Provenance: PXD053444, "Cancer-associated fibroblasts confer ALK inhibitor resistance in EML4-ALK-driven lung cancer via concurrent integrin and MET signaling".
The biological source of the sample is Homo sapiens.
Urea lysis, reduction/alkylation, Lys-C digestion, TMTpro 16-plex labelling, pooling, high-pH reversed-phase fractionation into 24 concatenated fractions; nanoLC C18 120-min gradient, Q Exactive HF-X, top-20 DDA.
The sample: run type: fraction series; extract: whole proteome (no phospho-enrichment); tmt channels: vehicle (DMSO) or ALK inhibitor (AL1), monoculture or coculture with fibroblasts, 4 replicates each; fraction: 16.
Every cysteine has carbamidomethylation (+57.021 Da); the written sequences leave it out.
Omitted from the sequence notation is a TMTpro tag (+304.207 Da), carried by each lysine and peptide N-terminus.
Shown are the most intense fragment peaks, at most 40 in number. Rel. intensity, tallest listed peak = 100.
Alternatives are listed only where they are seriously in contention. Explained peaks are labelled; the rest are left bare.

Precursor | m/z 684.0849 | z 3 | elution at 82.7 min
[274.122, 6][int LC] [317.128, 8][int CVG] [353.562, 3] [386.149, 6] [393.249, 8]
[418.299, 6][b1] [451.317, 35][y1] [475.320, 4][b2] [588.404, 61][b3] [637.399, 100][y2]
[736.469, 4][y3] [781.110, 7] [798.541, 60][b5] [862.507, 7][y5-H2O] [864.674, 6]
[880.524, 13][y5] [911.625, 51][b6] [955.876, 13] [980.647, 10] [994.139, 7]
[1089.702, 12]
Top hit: IGLPILCVGSVWK - secure, 99%
Formula: C84[13C]14H162N18[15N]4O22S | Theoretical neutral mass: 2049.2306 Da | Error: +1.1 ppm | Backbone bonds with an ion: 9 of 12 | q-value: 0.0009 | From protein: N-acetyl-D-glucosamine kinase (NAGK, Q9UJ70) | Residues: 262-274 | Order taken from the database: P4-I5, C7-V8, G9-S10